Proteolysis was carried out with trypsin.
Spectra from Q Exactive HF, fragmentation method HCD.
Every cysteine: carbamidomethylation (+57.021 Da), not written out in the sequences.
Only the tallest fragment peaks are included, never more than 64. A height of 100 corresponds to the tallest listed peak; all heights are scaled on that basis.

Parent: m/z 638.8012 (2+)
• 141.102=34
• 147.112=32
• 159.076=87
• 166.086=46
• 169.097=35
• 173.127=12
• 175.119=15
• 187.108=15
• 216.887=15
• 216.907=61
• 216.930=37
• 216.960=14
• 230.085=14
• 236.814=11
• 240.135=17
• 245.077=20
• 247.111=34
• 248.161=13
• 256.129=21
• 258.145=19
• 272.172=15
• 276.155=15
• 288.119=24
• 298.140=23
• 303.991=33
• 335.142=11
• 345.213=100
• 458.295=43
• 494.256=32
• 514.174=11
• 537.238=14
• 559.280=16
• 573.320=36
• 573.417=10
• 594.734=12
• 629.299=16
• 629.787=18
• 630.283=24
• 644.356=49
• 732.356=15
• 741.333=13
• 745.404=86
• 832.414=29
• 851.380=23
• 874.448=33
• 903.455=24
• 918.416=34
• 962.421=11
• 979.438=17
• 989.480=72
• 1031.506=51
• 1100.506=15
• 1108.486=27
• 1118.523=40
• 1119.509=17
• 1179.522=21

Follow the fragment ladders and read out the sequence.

Charge 2+ and m/z 638.8012 put the neutral mass of the precursor at 1275.588 Da.

y-ion series, C-terminus onward, starting at 19.018 (water plus a proton):
y1 147.112: +128.094 = K
y2 248.161: +101.049 = T
y3 345.213: +97.052 = P
y4 458.295: +113.082 = L/I
y5 573.320: +115.025 = D
y6 644.356: +71.036 = A
y7 745.404: +101.048 = T
y8 874.448: +129.044 = E
y9 989.480: +115.032 = D
y10 1118.523: +129.043 = E
From the last y ion to the intact peptide (MH+): 158.07 = a gap (could be A + S, or G + T, in either order)

b series, reading in from the N-terminus, initial value a proton (1.007):
b2 159.076: +158.069 = a gap (could be A + S, or G + T, in either order)
b3 288.119: +129.043 = E

Reading, N- to C-terminus: <gap 158.069>EDETADLPTK (unresolved stretches are given as masses). Any L could be I.

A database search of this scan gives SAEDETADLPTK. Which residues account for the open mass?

158.069: SA, 158.069 by calculation
Peptide mass: 1275.583 Da (calculated).

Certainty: 99%
Peaks accounted for: 147.11 y1 | 248.16 y2 | 345.21 y3 | 458.30 y4 | 573.32 y5 | 644.36 y6 | 745.40 y7 | 874.45 y8 | 989.48 y9 | 1118.52 y10 | 159.08 b2 | 288.12 b3 | 1100.51 y10-H2O | 514.17 b5-H2O | 629.79 precursor-H2O++ | 630.28 precursor-NH3++ | 245.08 internal-ED